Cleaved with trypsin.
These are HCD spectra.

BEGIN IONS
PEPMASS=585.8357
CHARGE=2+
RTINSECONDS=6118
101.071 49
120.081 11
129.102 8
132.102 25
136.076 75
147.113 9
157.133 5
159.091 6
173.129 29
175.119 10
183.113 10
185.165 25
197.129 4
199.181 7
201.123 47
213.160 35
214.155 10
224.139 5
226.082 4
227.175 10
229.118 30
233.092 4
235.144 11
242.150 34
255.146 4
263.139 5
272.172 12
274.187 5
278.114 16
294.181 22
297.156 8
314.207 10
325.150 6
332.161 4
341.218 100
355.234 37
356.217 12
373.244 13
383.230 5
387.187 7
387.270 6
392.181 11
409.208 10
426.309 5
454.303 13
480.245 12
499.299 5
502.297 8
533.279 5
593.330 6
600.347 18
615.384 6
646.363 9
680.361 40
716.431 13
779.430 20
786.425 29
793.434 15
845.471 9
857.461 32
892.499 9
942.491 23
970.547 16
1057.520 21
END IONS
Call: SLLAWTNIPR
P(correct): 70%
Could also be: SLLAWTNLPR, probability 30%
Leucine and isoleucine cannot be told apart here.
Observed mass: 1169.657 Da
Matched peaks for the first candidate:
175.119 → y1
272.172 → y2
499.299 → y4
600.347 → y5
857.461 → y7
970.547 → y8
201.123 → b2
314.207 → b3
255.146 → y2-NH3
183.113 → b2-H2O
173.129 → a2
159.091 → W immonium